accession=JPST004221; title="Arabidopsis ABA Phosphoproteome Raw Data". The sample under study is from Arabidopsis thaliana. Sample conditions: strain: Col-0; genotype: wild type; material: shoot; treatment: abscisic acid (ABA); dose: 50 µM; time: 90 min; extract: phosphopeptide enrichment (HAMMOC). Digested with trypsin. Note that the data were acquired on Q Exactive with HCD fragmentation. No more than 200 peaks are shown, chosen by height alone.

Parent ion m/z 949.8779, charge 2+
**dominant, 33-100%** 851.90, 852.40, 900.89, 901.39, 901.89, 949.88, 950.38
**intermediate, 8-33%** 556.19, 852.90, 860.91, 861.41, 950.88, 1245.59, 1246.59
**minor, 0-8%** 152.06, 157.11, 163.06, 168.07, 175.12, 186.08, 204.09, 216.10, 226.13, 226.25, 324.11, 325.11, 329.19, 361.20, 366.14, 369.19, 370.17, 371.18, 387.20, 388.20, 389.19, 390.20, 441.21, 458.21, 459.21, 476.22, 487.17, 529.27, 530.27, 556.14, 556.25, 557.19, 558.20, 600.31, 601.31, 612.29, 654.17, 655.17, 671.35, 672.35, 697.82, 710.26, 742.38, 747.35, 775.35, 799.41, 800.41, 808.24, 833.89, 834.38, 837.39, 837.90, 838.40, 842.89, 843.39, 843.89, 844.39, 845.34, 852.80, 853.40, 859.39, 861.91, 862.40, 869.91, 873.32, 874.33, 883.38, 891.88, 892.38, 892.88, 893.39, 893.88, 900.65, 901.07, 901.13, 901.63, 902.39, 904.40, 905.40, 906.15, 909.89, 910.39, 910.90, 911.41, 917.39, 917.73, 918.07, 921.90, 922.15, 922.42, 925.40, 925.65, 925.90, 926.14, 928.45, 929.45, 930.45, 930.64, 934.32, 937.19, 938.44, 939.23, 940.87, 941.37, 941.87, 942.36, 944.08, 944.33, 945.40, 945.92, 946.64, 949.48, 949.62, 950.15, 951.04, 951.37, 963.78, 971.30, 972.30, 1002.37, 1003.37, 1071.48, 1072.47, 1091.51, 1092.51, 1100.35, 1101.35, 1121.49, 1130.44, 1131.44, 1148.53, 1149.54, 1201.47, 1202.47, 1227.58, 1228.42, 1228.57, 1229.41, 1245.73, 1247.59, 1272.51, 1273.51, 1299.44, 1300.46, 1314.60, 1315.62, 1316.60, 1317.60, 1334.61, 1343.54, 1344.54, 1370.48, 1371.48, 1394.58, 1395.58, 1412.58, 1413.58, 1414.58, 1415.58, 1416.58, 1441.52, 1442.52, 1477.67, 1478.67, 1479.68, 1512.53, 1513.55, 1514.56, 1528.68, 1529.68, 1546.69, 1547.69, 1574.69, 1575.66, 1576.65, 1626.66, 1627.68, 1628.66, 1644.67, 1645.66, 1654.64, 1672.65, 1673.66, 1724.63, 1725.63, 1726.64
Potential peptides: {"RS(+79.97)YS(+79.97)PGYEGAAAAAPDR": "almost certain, 99%"}
Elemental formula: C74H113N23O32P2
Precursor error: +0.8 ppm
Bond coverage: 14 of 16
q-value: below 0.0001
Precursor neutral mass: 1897.741 Da
Stretches of unproven order: R1-S2, P15-D16
Peak annotations: 157.11 = y1-H2O, 175.12 = y1, 226.13 = b2-H3PO4, 324.11 = b2, 325.11 = b2 iso1, 369.19 = y3-H2O, 370.17 = y3-NH3, 387.20 = y3, 388.20 = y3 iso1, 389.19 = b3-H3PO4, 390.20 = b3-H3PO4 iso1, 441.21 = y4-NH3, 487.17 = b3, 529.27 = y5, 530.27 = y5 iso1, 556.19 = b4-H3PO4, 557.19 = b4-H3PO4 iso1, 558.20 = b4-H3PO4 iso2, 600.31 = y6, 601.31 = y6 iso1, 654.17 = b4, 655.17 = b4 iso1, 671.35 = y7, 672.35 = y7 iso1, 710.26 = b6-H3PO4, 742.38 = y8, 799.41 = y9, 800.41 = y9 iso1, 808.24 = b6, 873.32 = b7-H3PO4, 874.33 = b7-H3PO4 iso1, 900.89 = prec-H3PO4++, 901.39 = prec-H3PO4++ iso1, 901.89 = prec-H3PO4++ iso2, 902.39 = prec-H3PO4++ iso3, 928.45 = y10, 929.45 = y10 iso1, 940.87 = prec-H2O++, 941.37 = prec-H2O++ iso1, 941.87 = prec-H2O++ iso2, 949.88 = prec++, 950.38 = prec++ iso1, 950.88 = prec++ iso2, 951.37 = prec++ iso3, 971.30 = b7, 972.30 = b7 iso1, 1002.37 = b8-H3PO4, 1003.37 = b8-H3PO4 iso1, 1091.51 = y11, 1092.51 = y11 iso1, 1100.35 = b8, 1101.35 = b8 iso1, 1130.44 = b10-H3PO4, 1131.44 = b10-H3PO4 iso1, 1148.53 = y12, 1149.54 = y12 iso1, 1201.47 = b11-H3PO4, 1202.47 = b11-H3PO4 iso1, 1227.58 = y13-H2O, 1228.42 = b10, 1228.57 = y13-H2O iso1, 1245.59 = y13, 1246.59 = y13 iso1, 1247.59 = y13 iso2, 1272.51 = b12-H3PO4, 1273.51 = b12-H3PO4 iso1, 1299.44 = b11, 1314.60 = y14-H3PO4, 1343.54 = b13-H3PO4, 1344.54 = b13-H3PO4 iso1, 1370.48 = b12, 1371.48 = b12 iso1, 1394.58 = y14-H2O, 1395.58 = y14-H2O iso1, 1412.58 = y14, 1413.58 = y14 iso1, 1414.58 = b14-H3PO4, 1415.58 = b14-H3PO4 iso1, 1416.58 = b14-H3PO4 iso2, 1441.52 = b13, 1442.52 = b13 iso1, 1477.67 = y15-H3PO4, 1478.67 = y15-H3PO4 iso1, 1479.68 = y15-H3PO4 iso2, 1575.66 = y15, 1576.65 = y15 iso1, 1626.66 = b16-H3PO4, 1627.68 = b16-H3PO4 iso1, 1644.67 = y16-H3PO4, 1645.66 = y16-H3PO4 iso1, 1724.63 = b16, 1725.63 = b16 iso1, 1726.64 = b16 iso2